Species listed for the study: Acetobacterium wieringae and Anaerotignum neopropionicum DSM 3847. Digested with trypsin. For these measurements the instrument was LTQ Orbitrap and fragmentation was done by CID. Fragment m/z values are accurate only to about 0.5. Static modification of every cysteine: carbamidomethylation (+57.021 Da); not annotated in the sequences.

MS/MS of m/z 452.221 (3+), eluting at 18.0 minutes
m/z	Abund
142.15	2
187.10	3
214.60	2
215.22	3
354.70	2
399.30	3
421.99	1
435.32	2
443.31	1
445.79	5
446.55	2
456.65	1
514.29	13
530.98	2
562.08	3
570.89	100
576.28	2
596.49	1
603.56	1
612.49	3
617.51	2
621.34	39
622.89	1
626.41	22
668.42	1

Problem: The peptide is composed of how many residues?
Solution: Peptide length = 11 residues.

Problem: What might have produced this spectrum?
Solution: {"ITLDDSERDKY": 0.99}

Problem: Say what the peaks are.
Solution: 570.89 -> y9++, 621.34 -> y10++, 514.29 -> y8++ or b9-H2O++, 215.22 -> b2, 399.30 -> y6++, 187.10 -> a2, 612.49 -> y10-H2O++